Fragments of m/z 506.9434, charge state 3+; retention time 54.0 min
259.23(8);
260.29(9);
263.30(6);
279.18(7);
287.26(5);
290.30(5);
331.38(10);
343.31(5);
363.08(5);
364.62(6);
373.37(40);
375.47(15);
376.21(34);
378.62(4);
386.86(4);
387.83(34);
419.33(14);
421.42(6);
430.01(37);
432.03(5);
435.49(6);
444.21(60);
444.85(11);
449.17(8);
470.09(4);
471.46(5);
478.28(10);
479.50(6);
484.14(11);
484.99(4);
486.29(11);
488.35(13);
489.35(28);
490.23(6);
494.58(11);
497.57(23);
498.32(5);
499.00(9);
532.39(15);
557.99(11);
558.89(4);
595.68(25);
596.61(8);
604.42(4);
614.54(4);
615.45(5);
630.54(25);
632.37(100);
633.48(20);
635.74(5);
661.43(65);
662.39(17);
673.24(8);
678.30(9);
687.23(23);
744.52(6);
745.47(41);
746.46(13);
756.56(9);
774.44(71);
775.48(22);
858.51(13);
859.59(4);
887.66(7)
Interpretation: RDFIELIENEIK (99%)
Modified residues: none; Elemental formula: C68H111N17O22; Cleavages seen: 7 of 11; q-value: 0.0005; Protein match: Sporulation inhibitor sda (sda, Q7WY62); Position in protein: 29-40; Species: Bacillus subtilis; Neutral mass: 1517.808 Da; Specificity: one end was not made by the enzyme
Marked peaks: {"632.37": "y5", "774.44": "b6", "661.43": "b5", "444.21": "b7^2", "745.47": "y6", "373.37": "y6^2", "430.01": "y7^2", "387.83": "b6^2", "630.54": "b10^2", "687.23": "b11^2", "775.48": "b6 13C", "633.48": "y5 13C", "662.39": "b5 13C", "532.39": "b4", "419.33": "b3", "858.51": "y7", "746.46": "y6 13C", "486.29": "y4-NH3", "494.58": "y8^2", "331.38": "b5^2", "260.29": "y2", "887.66": "b7", "859.59": "y7 13C"}

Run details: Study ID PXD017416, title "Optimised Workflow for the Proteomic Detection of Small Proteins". Taxonomy: Bacillus subtilis subsp. subtilis str. 168. Experimental condition: strain: 168 trp+; material: cells (intracellular proteins); extract: Lys-C digest; method: LTQ Orbitrap Elite, CID. How were the ions fragmented? By CID. MS2 resolution: low (0.5 m/z tolerance).